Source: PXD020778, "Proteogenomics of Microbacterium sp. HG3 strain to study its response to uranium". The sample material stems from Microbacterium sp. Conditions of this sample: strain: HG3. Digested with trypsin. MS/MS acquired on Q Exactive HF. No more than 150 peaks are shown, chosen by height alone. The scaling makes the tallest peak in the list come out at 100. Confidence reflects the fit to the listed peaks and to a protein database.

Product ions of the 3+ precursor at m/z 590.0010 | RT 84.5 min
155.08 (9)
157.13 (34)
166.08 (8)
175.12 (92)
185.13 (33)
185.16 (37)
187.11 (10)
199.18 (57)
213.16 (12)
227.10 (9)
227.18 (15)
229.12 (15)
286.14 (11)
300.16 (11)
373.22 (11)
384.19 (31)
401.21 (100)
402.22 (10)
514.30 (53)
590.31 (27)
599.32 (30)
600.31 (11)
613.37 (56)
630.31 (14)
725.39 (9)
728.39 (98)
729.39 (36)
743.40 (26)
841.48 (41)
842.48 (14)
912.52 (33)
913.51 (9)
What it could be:
  ILTSEQALALDVIPER 75%
  IITSEQALALDVIPER 25%
Mass alone cannot separate the I and L versions.
What each peak is for the first candidate: 175.12 y1, 401.21 y3, 514.30 y4, 613.37 y5, 728.39 y6, 841.48 y7, 912.52 y8, 227.18 b2, 743.40 b7, 384.19 y3-NH3, 199.18 a2, 157.13 int AL-CO, 185.13 int AL, 185.16 int VI-CO, 213.16 int VI, 227.10 int PE, 229.12 int LD, 300.16 int ALD, 402.22 y3 iso1, 729.39 y6 iso1, 842.48 y7 iso1